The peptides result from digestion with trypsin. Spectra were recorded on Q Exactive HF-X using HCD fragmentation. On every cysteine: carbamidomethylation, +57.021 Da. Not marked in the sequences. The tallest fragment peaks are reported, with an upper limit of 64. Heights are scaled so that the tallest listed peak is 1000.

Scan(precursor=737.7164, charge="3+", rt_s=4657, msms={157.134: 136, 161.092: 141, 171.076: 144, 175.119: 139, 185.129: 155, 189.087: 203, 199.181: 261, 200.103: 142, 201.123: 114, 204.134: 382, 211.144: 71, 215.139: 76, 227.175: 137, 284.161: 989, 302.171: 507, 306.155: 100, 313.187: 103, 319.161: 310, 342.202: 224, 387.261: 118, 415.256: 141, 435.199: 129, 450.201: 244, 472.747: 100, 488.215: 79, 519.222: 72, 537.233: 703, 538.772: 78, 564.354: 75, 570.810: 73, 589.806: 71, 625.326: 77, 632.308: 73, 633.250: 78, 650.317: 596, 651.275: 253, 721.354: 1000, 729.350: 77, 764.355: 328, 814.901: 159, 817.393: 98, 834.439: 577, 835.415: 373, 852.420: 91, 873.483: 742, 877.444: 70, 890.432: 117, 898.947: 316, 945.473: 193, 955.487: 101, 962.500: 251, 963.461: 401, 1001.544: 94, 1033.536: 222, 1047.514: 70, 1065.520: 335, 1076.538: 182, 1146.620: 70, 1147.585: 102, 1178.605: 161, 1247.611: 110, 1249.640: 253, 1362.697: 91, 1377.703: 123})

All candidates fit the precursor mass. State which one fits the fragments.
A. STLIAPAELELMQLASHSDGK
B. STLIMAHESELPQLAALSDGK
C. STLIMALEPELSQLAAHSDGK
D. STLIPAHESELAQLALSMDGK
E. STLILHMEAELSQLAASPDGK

D
b and y ions matched to peaks: 8 for A, 7 for B, 7 for C, 23 for D and 7 for E.

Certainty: 99%
Ions assigned: 204.134 y2, 319.161 y3, 450.201 y4, 537.233 y5, 650.317 y6, 721.354 y7, 834.439 y8, 962.500 y9, 1033.536 y10, 1146.620 y11, 1362.697 y13, 814.901 y15^2, 898.947 y17^2, 955.487 y18^2, 189.087 b2, 302.171 b3, 415.256 b4, 1065.520 b10, 1178.605 b11, 589.806 b11^2, 1249.640 b12, 625.326 b12^2, 1377.703 b13, 519.222 y5-H2O, 632.308 y6-H2O, 945.473 y9-NH3, 472.747 y9-H2O^2, 890.432 y17-NH3^2, 171.076 b2-H2O, 284.161 b3-H2O, 1047.514 b10-H2O, 161.092 a2, 387.261 a4, 157.134 internal-LA-CO, 185.129 internal-LA, 199.181 internal-LI-CO, 200.103 internal-AQ, 201.123 internal-LS, 211.144 internal-IP, 215.139 internal-TL, 227.175 internal-LI, 306.155 internal-PAH, 313.187 internal-LAQ, 435.199 internal-PAHE, 651.275 internal-PAHESE